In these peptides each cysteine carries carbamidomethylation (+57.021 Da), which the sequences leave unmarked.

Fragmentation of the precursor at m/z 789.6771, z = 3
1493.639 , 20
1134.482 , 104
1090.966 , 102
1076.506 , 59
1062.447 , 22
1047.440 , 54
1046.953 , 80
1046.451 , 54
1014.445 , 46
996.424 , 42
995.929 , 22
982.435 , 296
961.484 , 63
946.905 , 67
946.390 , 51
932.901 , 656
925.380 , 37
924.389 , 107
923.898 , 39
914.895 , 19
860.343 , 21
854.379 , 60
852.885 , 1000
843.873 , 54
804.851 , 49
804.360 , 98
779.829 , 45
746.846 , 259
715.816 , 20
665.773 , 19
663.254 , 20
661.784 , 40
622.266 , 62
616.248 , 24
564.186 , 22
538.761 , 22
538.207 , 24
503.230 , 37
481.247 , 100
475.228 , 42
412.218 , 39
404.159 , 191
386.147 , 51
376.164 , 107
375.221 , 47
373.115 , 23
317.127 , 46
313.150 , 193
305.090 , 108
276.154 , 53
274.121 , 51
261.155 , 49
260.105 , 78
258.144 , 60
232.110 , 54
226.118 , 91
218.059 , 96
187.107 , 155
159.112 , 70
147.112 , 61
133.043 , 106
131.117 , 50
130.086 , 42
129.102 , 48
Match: VSGCVCPDGLMDDGRGGCVVEK
Probability correct: 99%
Modified residues: only the fixed ones | Chemical formula: C93H155N29O35S4 | Protein's organism: Homo sapiens | Precursor neutral mass: 2366.009 Da | Order not shown by the fragments: G9-L10, M11-D12, G14-V19
Assigned peaks:
1493.639 , 20 (?)
1134.482 , 104 (y21++)
1090.966 , 102 (y20++)
1076.506 , 59 (y10)
1062.447 , 22 (y19++)
1047.440 , 54 (?)
1046.953 , 80 (?)
1046.451 , 54 (?)
1014.445 , 46 (?)
996.424 , 42 (?)
995.929 , 22 (?)
982.435 , 296 (y18++)
961.484 , 63 (y9)
946.905 , 67 (?)
946.390 , 51 (?)
932.901 , 656 (y17++)
925.380 , 37 (?)
924.389 , 107 (y17-NH3++)
923.898 , 39 (y17-H2O++)
914.895 , 19 (?)
860.343 , 21 (?)
854.379 , 60 (?)
852.885 , 1000 (y16++)
843.873 , 54 (y16-H2O++)
804.851 , 49 (?)
804.360 , 98 (y15++)
779.829 , 45 (?)
746.846 , 259 (y14++)
715.816 , 20 (?)
665.773 , 19 (?)
663.254 , 20 (b6)
661.784 , 40 (y12++)
622.266 , 62 (?)
616.248 , 24 (?)
564.186 , 22 (?)
538.761 , 22 (y10++)
538.207 , 24 (?)
503.230 , 37 (b5)
481.247 , 100 (y9++)
475.228 , 42 (?)
412.218 , 39 (?)
404.159 , 191 (b4)
386.147 , 51 (b4-H2O)
376.164 , 107 (a4)
375.221 , 47 (y3)
373.115 , 23 (internal CPD)
317.127 , 46 (internal GCV)
313.150 , 193 (?)
305.090 , 108 (internal SGC)
276.154 , 53 (y2)
274.121 , 51 (?)
261.155 , 49 (?)
260.105 , 78 (internal CV)
258.144 , 60 (y2-H2O)
232.110 , 54 (internal CV-CO)
226.118 , 91 (b3-H2O)
218.059 , 96 (internal GC)
187.107 , 155 (b2)
159.112 , 70 (a2)
147.112 , 61 (y1)
133.043 , 106 (imm. C(cam))
131.117 , 50 (?)
130.086 , 42 (y1-NH3)
129.102 , 48 (y1-H2O)

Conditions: The sample derives from Homo sapiens. Sample conditions: material: colorectal tissue, microdissected cells (FFPE); clinical group: normal mucosa. The data were collected using HCD fragmentation.